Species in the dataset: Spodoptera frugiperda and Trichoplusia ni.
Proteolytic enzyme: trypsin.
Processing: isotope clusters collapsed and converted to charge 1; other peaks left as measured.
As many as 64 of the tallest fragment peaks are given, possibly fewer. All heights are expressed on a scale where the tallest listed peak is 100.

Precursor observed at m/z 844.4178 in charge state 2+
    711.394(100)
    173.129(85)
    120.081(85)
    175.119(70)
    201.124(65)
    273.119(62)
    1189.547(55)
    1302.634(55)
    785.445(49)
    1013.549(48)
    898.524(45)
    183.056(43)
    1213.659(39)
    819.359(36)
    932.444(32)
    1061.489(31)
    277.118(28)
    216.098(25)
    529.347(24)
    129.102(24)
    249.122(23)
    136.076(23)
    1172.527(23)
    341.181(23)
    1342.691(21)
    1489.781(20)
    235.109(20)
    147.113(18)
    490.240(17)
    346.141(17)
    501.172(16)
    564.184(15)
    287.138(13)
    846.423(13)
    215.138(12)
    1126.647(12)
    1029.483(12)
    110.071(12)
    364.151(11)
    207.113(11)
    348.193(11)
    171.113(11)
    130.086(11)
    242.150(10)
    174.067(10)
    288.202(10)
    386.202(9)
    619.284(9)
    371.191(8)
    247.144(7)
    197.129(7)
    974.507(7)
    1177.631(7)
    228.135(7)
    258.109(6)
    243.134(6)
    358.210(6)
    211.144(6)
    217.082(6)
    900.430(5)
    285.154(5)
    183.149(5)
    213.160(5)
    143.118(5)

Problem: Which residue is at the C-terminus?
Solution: Arginine (R).

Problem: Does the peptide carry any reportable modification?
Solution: No, none.

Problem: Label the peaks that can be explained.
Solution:
175.119 → y1
490.240 → y3
619.284 → y4
819.359 → y6
932.444 → y7
1061.489 → y8
1189.547 → y9
1302.634 → y10
216.098 → b2
273.119 → b3
386.202 → b4
287.138 → y2-NH3
1172.527 → y9-NH3
358.210 → a4
285.154 → NGL internal
371.191 → LQE internal

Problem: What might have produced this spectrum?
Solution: TNGLLQELAEEWER
Reliability: secure, 99%

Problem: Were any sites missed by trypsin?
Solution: No site was missed.